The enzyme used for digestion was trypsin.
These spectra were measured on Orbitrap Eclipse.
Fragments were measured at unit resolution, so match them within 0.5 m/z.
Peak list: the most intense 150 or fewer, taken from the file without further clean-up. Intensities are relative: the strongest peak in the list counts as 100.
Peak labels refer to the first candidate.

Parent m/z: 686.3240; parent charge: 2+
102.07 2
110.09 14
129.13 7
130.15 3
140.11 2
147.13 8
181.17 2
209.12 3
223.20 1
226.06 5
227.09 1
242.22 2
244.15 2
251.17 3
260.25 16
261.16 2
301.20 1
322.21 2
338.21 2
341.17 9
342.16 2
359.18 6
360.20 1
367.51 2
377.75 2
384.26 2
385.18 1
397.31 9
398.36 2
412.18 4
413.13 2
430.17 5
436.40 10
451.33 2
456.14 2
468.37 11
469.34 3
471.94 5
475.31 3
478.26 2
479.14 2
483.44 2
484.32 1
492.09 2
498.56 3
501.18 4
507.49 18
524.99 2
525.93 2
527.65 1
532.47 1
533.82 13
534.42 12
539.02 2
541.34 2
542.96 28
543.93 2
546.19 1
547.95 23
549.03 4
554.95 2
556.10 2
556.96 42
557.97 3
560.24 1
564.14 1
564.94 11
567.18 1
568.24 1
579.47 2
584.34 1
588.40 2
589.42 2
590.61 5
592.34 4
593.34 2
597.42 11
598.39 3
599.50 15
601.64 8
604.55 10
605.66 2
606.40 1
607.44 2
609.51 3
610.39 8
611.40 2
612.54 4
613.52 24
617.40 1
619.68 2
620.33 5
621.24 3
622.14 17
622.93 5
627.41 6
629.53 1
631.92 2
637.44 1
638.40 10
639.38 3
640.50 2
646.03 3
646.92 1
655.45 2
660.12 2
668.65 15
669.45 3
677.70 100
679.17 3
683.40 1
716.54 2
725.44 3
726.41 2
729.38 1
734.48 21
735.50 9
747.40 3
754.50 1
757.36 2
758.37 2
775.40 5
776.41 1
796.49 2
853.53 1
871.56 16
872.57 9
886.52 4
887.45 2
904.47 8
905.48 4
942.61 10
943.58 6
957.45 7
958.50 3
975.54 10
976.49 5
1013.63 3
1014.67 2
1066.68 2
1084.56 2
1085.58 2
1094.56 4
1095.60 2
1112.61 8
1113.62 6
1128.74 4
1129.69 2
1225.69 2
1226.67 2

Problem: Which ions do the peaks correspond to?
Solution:
ion	m/z
y1	147.13
y2	260.25
y3	397.31
y4	468.37
y5	597.42
y6	734.48
y7	871.56
y7++	436.40
y8	942.61
y9	1013.63
y9++	507.49
y10++	564.94
y11++	622.14
b3	359.18
b4	430.17
b5	501.18
b6	638.40
b7	775.40
b8	904.47
b9	975.54
b10	1112.61
b10++	556.96
y1-H2O	129.13
y2-H2O	242.22
y5-H2O	579.47
b3-H2O	341.17
b4-H2O	412.18
b6-H2O	620.33
b8-H2O	886.52
b9-H2O	957.45
b10-H2O	1094.56
a7	747.40
a10	1084.56
parent-H2O++	677.70
imm. H	110.09
b3 13C	360.20
y3 13C	398.36
y4 13C	469.34
y5 13C	598.39
b6 13C	639.38
y6 13C	735.50
b7 13C	776.41
y7 13C	872.57
b8 13C	905.48
y8 13C	943.58
b9 13C	976.49
y9 13C	1014.67
b10 13C	1113.62

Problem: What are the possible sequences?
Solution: ENDAAHHEAHLK, probability 99%

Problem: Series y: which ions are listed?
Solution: y1, y2, y3, y4, y5, y6, y7, y8, y9, y10 and y11.